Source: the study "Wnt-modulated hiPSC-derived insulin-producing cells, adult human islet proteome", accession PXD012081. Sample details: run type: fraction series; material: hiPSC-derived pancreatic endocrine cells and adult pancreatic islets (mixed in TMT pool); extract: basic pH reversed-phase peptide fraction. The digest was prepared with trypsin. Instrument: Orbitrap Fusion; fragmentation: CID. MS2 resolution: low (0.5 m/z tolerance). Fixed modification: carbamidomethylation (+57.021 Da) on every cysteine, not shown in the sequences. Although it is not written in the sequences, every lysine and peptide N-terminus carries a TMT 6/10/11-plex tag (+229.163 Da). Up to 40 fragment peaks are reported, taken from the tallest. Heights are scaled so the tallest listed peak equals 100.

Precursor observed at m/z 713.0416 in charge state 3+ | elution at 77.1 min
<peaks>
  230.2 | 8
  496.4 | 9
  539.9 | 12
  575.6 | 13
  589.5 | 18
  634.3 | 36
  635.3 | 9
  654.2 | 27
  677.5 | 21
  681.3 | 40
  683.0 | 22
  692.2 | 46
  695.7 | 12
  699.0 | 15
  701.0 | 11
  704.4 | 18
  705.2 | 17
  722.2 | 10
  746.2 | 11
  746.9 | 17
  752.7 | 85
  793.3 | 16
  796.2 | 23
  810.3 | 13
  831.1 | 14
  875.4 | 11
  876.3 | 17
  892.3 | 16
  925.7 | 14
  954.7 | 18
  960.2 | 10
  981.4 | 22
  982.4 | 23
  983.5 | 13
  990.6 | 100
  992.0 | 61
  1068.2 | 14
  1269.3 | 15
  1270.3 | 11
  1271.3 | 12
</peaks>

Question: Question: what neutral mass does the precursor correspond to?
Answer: Multiplying (m/z − 1.00728) by 3 gives a neutral mass of 2136.103 Da.

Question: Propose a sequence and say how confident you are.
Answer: CEDKSVENAVCVLR (confidence 99%)

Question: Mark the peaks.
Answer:
- b(4)^2, 496.4
- b(5)^2, 539.9
- b(6)^2, 589.5
- b(3), 634.3
- b(3) iso1, 635.3
- b(7)^2, 654.2
- y(11)^2, 752.7
- b(10)^2, 796.2
- y(12)^2, 810.3
- b(11)^2, 876.3
- b(12)^2, 925.7
- b(13)^2, 982.4